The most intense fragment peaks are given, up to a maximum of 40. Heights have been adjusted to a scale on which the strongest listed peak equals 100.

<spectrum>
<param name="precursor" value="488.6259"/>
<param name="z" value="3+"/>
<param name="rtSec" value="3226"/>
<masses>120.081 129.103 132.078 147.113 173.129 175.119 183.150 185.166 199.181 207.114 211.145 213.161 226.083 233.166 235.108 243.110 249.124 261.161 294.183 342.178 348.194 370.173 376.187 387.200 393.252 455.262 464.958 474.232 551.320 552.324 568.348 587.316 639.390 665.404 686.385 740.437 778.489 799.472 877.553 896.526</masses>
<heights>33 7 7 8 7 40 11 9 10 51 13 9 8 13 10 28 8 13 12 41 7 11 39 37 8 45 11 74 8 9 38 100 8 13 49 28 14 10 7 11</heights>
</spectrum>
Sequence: NQVIIPLVLSPDR
Chance of being right: 99%
Mods: none
Molecular formula: C66H114N18O19
Explained intensity: 67%
Protein match: Mediator of RNA polymerase II transcription subunit 8 (MED8, Q96G25)
Protein positions: 73-85
Protein's organism: Homo sapiens
Observed mass: 1462.856 Da
Order not fixed by the main ion series: N1-Q2, P11-D12
Marked peaks:
175.119  y1
387.200  y3
474.232  y4
587.316  y5
686.385  y6
799.472  y7
896.526  y8
243.110  b2
342.178  b3
455.262  b4
568.348  b5
665.404  b6
778.489  b7
877.553  b8
370.173  y3-NH3
226.083  b2-NH3
551.320  b5-NH3
183.150  int(IP-CO)
185.166  int(VI-CO)
211.145  int(IP)
213.161  int(VI)

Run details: Sample organism: Homo sapiens. The protease used was trypsin. Note that fragmentation was by HCD.